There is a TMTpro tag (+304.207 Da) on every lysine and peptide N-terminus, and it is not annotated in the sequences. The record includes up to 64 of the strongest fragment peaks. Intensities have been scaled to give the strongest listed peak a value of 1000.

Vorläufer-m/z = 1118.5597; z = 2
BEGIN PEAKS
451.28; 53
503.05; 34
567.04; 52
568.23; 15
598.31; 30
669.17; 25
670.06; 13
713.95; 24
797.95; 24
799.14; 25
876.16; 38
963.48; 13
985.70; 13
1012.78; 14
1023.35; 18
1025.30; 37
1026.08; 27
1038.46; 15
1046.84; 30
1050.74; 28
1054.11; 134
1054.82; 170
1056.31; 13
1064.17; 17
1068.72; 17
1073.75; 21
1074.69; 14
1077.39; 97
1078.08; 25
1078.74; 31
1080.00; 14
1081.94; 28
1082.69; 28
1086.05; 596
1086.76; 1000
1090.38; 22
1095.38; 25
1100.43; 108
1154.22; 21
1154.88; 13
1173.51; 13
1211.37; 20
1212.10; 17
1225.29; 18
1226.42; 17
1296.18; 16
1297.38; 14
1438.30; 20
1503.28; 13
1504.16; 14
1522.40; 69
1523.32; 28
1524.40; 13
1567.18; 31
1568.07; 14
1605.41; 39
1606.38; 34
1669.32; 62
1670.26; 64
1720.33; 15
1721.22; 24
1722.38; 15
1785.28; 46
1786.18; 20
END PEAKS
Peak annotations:
451.28: y1
567.04: b2
1025.30: y6
598.31: y2
669.17: y3
568.23: b2+i
670.06: y3+i
Sequence: M[+15.9949]DM[+15.9949]PEAAENLEAFK [90%]
Chemical formula: C84[13C]14H156N18[15N]4O32S2 | Calculated monoisotopic mass: 2235.1049 Da | Bonds covered: 5 of 13 | Observed mass: 2235.105 Da | Residues the ladder does not order: M1-D2, M3-E8, N9-E11

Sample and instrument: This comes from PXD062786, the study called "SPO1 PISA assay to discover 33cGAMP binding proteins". Species sampled: Bacillus phage SPO1. Infected lysate plus ligand (200 µM) heated 48–58 °C; soluble fraction reduced, alkylated, precipitated, trypsin/LysC digested, TMTpro 16-plex labelled, pooled, high-pH fractionated (6); Orbitrap Eclipse with FAIMS, 180-min nanoLC, SPS-MS3 quantification. Experimental condition: material: phage-infected cell lysate; extract: soluble protein after heat treatment (PISA); multiplexed conditions: buffer control, 3′3′-cGAMP 200 µM, 3′3′-cGG 200 µM; heat gradient 48–58 °C. Protease: trypsin. Recorded with CID fragmentation (instrument: Orbitrap Eclipse). MS2 resolution: low (0.5 m/z tolerance).